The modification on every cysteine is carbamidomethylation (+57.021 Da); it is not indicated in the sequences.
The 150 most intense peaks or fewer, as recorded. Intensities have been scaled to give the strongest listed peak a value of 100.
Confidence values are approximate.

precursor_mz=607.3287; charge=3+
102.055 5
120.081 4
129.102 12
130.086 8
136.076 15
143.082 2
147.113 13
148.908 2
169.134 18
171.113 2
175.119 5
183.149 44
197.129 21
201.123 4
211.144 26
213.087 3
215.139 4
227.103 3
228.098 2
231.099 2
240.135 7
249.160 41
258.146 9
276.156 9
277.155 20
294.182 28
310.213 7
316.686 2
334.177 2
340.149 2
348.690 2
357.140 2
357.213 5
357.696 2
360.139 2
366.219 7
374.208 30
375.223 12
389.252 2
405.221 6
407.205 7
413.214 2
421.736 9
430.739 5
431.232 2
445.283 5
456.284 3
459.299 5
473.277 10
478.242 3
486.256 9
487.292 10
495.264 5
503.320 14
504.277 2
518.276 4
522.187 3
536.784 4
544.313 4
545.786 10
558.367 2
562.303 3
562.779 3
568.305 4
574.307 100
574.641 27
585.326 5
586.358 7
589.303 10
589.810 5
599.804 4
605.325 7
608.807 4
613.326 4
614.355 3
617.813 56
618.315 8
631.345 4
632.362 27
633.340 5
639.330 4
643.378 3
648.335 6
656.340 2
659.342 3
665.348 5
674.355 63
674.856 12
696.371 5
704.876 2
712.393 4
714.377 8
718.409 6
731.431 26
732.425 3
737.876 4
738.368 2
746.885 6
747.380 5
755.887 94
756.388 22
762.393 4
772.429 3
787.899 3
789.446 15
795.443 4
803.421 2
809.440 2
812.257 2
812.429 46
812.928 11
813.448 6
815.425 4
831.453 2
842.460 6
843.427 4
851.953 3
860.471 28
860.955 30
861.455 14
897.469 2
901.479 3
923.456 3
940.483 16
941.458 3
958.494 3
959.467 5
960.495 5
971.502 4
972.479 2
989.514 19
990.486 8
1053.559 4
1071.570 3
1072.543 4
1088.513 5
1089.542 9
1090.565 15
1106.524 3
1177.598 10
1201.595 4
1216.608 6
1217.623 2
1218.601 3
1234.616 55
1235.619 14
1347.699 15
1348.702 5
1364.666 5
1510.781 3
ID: VPLYIGSTEEVEKVEK
ID confidence: 99%
Mods: none | Explained intensity: 79% | Backbone bonds with an ion: 15 of 15 | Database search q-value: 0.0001 | Measured neutral mass: 1818.964 Da
Peak assignments: immonium E 102.055 | y1-H2O 129.102 | y1-NH3 130.086 | immonium Y 136.076 | y1 147.113 | a2 169.134 | IG internal 171.113 | PL-CO internal 183.149 | b2 197.129 | PL internal 211.144 | TE-H2O internal 213.087 | TE internal 231.099 | LY-CO internal 249.160 | y2-H2O 258.146 | y2 276.156 | LY internal 277.155 | b3 310.213 | y5^2+ 316.686 | YIG internal 334.177 | y3-H2O 357.213 | TEE internal 360.139 | y6^2+ 366.219 | PLY internal 374.208 | y3 375.223 | y7-H2O^2+ 421.736 | y7^2+ 430.739 | a4 445.283 | VEKV internal 456.284 | b4 473.277 | y8-H2O^2+ 486.256 | PLYI internal 487.292 | y8^2+ 495.264 | y4 503.320 | y9-H2O^2+ 536.784 | PLYIG internal 544.313 | y9^2+ 545.786 | a5 558.367 | y15^3+ 574.307 | y15^3+ M+1 574.641 | b5 586.358 | y10^2+ 589.303 | y10^2+ M+1 589.810 | y5-H2O 614.355 | y11^2+ 617.813 | y11^2+ M+1 618.315 | PLYIGS internal 631.345 | y5 632.362 | b6 643.378 | y12-H2O^2+ 665.348 | y12^2+ 674.355 | y12^2+ M+1 674.856 | b13-H2O^2+ 714.377 | y6 731.431 | y13-H2O^2+ 746.885 | y13-H2O^2+ M+1 747.380 | y13^2+ 755.887 | y13^2+ M+1 756.388 | y14-H2O^2+ 803.421 | y14^2+ 812.429 | y14^2+ M+1 812.928 | b8-H2O 813.448 | y7-H2O 842.460 | y15-H2O^2+ 851.953 | y7 860.471 | y15^2+ 860.955 | y15^2+ M+1 861.455 | y8-H2O 971.502 | y8 989.514 | b10 1089.542 | y9 1090.565 | y10 1177.598 | y11-H2O 1216.608 | y11 1234.616 | y11 M+1 1235.619 | y12 1347.699 | y12 M+1 1348.702

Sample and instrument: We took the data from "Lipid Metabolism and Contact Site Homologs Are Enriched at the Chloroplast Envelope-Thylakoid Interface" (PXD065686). In terms of species, the sample is from Lathyrus oleraceus. Recorded for this sample: material: chloroplast membrane fraction; extract: sucrose gradient membrane fraction, in-gel tryptic digest. Proteins were digested with trypsin. Instrument: Orbitrap Eclipse.